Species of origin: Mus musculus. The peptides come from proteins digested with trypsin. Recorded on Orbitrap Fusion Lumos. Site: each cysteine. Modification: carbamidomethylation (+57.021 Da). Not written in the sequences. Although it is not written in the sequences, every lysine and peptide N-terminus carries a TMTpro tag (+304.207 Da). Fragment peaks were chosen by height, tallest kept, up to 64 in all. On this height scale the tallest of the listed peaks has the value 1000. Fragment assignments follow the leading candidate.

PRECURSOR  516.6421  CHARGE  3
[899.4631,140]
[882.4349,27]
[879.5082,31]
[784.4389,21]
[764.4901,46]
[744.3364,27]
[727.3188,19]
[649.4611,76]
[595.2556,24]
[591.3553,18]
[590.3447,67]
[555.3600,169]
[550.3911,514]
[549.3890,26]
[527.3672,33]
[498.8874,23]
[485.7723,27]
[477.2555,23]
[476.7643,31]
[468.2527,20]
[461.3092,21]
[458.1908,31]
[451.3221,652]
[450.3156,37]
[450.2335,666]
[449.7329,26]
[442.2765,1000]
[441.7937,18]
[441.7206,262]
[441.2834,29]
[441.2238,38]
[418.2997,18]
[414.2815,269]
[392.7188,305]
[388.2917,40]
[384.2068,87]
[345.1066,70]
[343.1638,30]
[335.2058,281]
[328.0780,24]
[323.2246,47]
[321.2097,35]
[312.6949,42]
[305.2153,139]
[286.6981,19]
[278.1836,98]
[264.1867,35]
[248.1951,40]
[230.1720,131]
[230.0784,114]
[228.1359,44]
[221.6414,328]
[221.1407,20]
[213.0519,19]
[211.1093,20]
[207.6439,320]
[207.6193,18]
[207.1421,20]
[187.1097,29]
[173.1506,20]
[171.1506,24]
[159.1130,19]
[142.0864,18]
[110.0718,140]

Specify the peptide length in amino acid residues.
Its length is 8 residues.

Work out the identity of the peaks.
451.3221: y1 +K
550.3911: y2 +V
649.4611: y3 +V
764.4901: y4 +D
879.5082: y5 +D
442.2765: b1 +H
221.6414: b1(2+)
555.3600: b2 +L
278.1836: b2(2+)
335.2058: b3(2+) +N
784.4389: b4 +D
392.7188: b4(2+)
899.4631: b5 +D
450.2335: b5(2+)
384.2068: b4-NH3(2+)
882.4349: b5-NH3
441.2238: b5-H2O(2+)
441.7206: b5-NH3(2+)
414.2815: a1
527.3672: a2
228.1359: LN internal
230.0784: ND internal
343.1638: LND internal
345.1066: NDD internal
458.1908: LNDD internal
110.0718: imm. H
305.2153: intact tag

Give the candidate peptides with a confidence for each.
HLNDDVVK 0.99

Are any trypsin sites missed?
No, none.

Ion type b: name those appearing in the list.
b1, b2, b3, b4 and b5.